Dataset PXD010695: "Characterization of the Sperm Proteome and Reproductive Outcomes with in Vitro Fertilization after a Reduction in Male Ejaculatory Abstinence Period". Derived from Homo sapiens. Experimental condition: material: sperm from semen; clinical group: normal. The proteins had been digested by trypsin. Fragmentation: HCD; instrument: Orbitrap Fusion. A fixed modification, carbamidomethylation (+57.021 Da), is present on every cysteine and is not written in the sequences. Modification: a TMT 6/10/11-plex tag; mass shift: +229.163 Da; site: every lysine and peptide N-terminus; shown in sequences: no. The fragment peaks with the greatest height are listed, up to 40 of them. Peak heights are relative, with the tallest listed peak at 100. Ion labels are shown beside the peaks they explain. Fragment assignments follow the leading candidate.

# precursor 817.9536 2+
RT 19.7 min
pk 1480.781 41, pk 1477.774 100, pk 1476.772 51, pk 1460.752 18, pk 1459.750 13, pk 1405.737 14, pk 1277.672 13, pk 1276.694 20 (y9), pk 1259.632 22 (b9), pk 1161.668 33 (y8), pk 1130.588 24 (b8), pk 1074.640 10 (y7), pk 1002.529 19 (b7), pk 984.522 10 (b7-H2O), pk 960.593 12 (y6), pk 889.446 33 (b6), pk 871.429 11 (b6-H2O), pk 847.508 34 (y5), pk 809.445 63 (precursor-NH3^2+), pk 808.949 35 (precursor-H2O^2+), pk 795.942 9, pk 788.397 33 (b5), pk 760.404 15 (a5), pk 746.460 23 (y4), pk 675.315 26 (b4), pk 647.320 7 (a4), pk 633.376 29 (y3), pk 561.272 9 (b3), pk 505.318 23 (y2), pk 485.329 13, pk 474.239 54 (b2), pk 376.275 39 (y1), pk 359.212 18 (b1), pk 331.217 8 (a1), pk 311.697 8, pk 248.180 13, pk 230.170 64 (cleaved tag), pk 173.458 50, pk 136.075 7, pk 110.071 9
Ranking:
1. EDSNLTLQEK, 0.99
Mods: only the fixed ones | Monoisotopic mass: 1633.8929 Da | Mass error: -0.1 ppm | Share of listed intensity explained: 65% | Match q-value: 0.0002 | Taxon: Homo sapiens